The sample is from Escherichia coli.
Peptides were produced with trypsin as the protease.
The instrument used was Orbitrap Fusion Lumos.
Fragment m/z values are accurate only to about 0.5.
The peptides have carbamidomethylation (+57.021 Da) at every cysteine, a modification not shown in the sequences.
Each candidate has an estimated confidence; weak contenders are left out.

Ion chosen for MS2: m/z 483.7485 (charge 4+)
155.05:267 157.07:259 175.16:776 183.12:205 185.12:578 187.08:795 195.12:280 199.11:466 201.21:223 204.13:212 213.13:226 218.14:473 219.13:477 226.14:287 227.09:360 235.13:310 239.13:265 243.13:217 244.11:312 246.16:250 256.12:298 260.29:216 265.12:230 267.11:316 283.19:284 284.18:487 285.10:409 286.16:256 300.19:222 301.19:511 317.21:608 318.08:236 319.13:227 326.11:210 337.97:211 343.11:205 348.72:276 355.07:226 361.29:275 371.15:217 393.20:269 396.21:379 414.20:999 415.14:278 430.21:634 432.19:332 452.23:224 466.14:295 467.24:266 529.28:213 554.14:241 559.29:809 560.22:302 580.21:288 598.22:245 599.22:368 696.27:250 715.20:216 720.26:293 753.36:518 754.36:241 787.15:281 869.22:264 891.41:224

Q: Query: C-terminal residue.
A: Arginine, symbol R.

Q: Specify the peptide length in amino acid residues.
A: Its length is 17 residues.

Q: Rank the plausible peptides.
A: LYHPSLPENQGHEIAAR
Match probability: 99%

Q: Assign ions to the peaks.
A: y1 = 175.16 | y2 = 246.16 | y3 = 317.21 | y4 = 430.21 | y5 = 559.29 | y6 = 696.27 | y6^2 = 348.72 | y7 = 753.36 | b3 = 414.20 | b4^2 = 256.12 | b5 = 598.22 | y1-H2O = 157.07 | b3-H2O = 396.21 | b3 13C = 415.14 | y5 13C = 560.22 | y7 13C = 754.36

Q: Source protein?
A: Cystathionine gamma-synthase (metB, P00935), residues 275 to 291.

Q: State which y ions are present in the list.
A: y1, y2, y3, y4, y5, y6 and y7.